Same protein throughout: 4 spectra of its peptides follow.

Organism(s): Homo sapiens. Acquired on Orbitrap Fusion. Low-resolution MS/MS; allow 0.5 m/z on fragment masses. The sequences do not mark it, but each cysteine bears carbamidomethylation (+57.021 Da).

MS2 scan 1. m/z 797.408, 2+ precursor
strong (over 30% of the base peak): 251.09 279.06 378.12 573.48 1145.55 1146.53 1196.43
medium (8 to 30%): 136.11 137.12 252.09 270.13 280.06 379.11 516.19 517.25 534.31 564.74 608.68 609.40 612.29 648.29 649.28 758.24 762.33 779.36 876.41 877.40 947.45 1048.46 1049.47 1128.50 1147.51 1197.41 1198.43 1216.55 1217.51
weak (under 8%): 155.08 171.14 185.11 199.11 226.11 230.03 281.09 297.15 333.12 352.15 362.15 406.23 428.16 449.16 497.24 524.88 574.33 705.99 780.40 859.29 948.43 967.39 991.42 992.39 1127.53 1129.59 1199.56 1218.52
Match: DYVAPTANLDQK[Label:13C(6)15N(2)]DK[Label:13C(6)15N(2)]
Match probability: 0.99
Close rivals: none close
Peak identities: 279.06 = b2 | 1145.55 = y10 | 251.09 = a2 | 1146.53 = y10 isotope | 378.12 = b3 | 573.48 = y10++ | 1216.55 = y11 | 1217.51 = y11 isotope | 876.41 = y7 | 947.45 = y8 | 534.31 = y4 | 1048.46 = y9 | 379.11 = b3 isotope | 649.28 = y5 | 608.68 = y11++ | 137.12 = y1-H2O | 270.13 = y2 | 1128.50 = y10-NH3 | 877.40 = y7 isotope | 1049.47 = y9 isotope | 762.33 = y6 | 136.11 = Imm-Y | 155.08 = y1 | 948.43 = y8 isotope | 1127.53 = y10-H2O | 449.16 = b4 | 524.88 = y9++ | 859.29 = y7-NH3 | 1129.59 = y10-NH3 isotope | 406.23 = y3

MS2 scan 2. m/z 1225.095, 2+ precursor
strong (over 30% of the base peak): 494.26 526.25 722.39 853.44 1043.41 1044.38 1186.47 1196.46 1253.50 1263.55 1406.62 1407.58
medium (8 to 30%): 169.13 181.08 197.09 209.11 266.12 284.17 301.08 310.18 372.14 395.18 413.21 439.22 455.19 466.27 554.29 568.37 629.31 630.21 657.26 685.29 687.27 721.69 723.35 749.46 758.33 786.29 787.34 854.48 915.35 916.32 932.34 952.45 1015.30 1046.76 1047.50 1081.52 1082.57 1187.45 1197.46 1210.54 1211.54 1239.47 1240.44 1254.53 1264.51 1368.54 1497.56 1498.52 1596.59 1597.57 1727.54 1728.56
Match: VWAHYEEQPVEEVMPVLEEK[Label:13C(6)15N(2)]
Match probability: 0.99
Close rivals: none close
Peak identities: 722.39 = y6 | 1043.41 = b8 | 1406.62 = y12 | 494.26 = b4 | 853.44 = y7 | 1044.38 = b8 isotope | 526.25 = y4 | 1407.58 = y12 isotope | 915.35 = b7 | 466.27 = a4 | 657.26 = b5 | 723.35 = y6 isotope | 786.29 = b6 | 395.18 = y3-H2O | 1596.59 = b13 | 284.17 = y2 | 629.31 = a5 | 1047.50 = y17++ | 749.46 = b12++ | 1082.57 = y18++ | 1597.57 = b13 isotope | 413.21 = y3 | 758.33 = a6 | 916.32 = b7 isotope | 1497.56 = b12 | 266.12 = y2-H2O | 1210.54 = y10 | 1239.47 = b10 | 1081.52 = y9 | 854.48 = y7 isotope | 1240.44 = b10 isotope | 1368.54 = b11 | 787.34 = b6 isotope | 1498.52 = b12 isotope | 952.45 = y8 | 1211.54 = y10 isotope

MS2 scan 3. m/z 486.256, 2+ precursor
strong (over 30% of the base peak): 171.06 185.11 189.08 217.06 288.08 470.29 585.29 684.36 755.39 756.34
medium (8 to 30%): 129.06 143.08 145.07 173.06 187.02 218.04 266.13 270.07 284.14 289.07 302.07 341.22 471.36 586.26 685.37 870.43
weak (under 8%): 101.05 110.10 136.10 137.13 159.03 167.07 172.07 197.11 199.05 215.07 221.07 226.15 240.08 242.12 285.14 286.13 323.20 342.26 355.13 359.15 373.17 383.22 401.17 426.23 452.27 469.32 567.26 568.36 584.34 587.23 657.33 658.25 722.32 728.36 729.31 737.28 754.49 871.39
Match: TDAVDSVVR[Label:13C(6)15N(4)]
Match probability: 0.99
Close rivals: none close
Peak identities: 217.06 = b2 | 585.29 = y5 | 470.29 = y4 | 755.39 = y7 | 684.36 = y6 | 288.08 = b3 | 189.08 = a2 | 756.34 = y7 isotope | 185.11 = y1 | 586.26 = y5 isotope | 870.43 = y8 | 685.37 = y6 isotope | 284.14 = y2 | 266.13 = y2-H2O | 471.36 = y4 isotope | 270.07 = b3-H2O | 383.22 = y3 | 871.39 = y8 isotope | 567.26 = y5-H2O | 167.07 = y1-H2O | 452.27 = y4-H2O | 199.05 = b2-H2O | 359.15 = a4

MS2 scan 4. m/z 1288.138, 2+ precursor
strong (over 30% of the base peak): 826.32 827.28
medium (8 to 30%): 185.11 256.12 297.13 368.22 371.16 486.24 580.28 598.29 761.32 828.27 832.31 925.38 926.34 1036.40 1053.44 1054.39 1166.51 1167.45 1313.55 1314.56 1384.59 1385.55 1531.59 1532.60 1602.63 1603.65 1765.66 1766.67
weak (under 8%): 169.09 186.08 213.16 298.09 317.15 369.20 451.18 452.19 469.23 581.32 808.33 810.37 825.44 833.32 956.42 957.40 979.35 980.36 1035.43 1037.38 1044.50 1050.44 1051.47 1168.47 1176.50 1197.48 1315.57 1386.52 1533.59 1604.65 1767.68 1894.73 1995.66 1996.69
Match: VLPAQATEYAFAFIQVPQDDDAR[Label:13C(6)15N(4)]
Match probability: 0.99
Close rivals: none close
Peak identities: 826.32 = y7 | 827.28 = y7 isotope | 256.12 = y2 | 1313.55 = y11 | 1384.59 = y12 | 1166.51 = y10 | 1314.56 = y11 isotope | 1053.44 = y9 | 925.38 = y8 | 1531.59 = y13 | 1532.60 = y13 isotope | 1385.55 = y12 isotope | 1603.65 = y14 isotope | 1167.45 = y10 isotope | 1602.63 = y14 | 1036.40 = y9-NH3 | 926.34 = y8 isotope | 1054.39 = y9 isotope | 1766.67 = y15 isotope | 486.24 = y4 | 371.16 = y3 | 185.11 = y1 or a2 | 580.28 = b6 | 1765.66 = y15 | 469.23 = y4-NH3 | 808.33 = y7-H2O | 1037.38 = y9-NH3 isotope | 1044.50 = b10 | 956.42 = b9-NH3 | 1035.43 = y9-H2O | 810.37 = b8 | 213.16 = b2 | 1894.73 = y16

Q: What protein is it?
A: Staphylococcal nuclease domain-containing protein 1 (SND1, Q7KZF4).

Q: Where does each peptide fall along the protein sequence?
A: DYVAPTANLDQKDK (328-341), VWAHYEEQPVEEVMPVLEEK (657-676), VLPAQATEYAFAFIQVPQDDDAR (788-810), TDAVDSVVR (811-819).

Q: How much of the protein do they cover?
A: Of the 910 residues in the protein, the peptides cover 66, or 7%.